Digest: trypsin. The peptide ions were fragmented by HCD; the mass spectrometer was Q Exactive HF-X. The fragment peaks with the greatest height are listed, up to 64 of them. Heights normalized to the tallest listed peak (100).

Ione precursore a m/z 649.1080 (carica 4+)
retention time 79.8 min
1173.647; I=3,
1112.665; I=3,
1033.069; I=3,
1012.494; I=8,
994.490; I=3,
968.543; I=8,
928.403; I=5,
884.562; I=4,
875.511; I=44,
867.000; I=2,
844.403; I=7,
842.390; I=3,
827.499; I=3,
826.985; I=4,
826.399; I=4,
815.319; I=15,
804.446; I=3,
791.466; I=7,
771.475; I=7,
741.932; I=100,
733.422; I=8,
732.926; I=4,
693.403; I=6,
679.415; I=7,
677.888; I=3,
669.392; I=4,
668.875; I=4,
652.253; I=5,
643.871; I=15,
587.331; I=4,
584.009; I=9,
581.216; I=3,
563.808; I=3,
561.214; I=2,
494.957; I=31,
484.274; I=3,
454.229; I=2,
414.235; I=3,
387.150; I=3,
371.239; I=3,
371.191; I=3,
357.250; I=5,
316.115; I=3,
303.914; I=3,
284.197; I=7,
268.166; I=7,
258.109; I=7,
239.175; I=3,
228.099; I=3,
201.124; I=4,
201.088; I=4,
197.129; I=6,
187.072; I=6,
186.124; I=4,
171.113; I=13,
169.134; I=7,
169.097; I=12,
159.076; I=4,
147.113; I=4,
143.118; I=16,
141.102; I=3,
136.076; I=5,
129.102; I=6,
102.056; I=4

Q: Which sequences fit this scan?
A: GLLSSAEGEPAVPVLSNHRPPQPLK [0.99]

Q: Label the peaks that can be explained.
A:
- 102.056: immonium E
- 129.102: y1-H2O
- 141.102: PA-CO internal
- 143.118: a2
- 147.113: y1
- 159.076: SA internal
- 169.097: PA internal
- 169.134: VP-CO internal
- 171.113: b2
- 187.072: EG internal
- 197.129: VP internal
- 201.088: AE internal
- 201.124: LS internal
- 258.109: AEG internal
- 268.166: PAV internal
- 284.197: b3
- 316.115: EGE internal
- 357.250: y3
- 387.150: AEGE internal
- 494.957: y13³⁺
- 584.009: y16³⁺
- 587.331: y10²⁺
- 643.871: y11²⁺
- 679.415: y6
- 693.403: y12²⁺
- 732.926: y13-H2O²⁺
- 733.422: y13-NH3²⁺
- 741.932: y13²⁺
- 791.466: y14²⁺
- 826.399: b9-H2O
- 826.985: y15²⁺
- 844.403: b9
- 867.000: y16-NH3²⁺
- 875.511: y16²⁺
- 968.543: y18²⁺
- 994.490: b11-H2O
- 1012.494: b11
- 1033.069: y19²⁺
- 1173.647: y10
Likely co-fragmented peptide: GKDLIGVQNLLK, charge 2, m/z 649.40; its peaks: b2 186.124, b4 414.235, y7 771.475, y8 884.562, y10 1112.665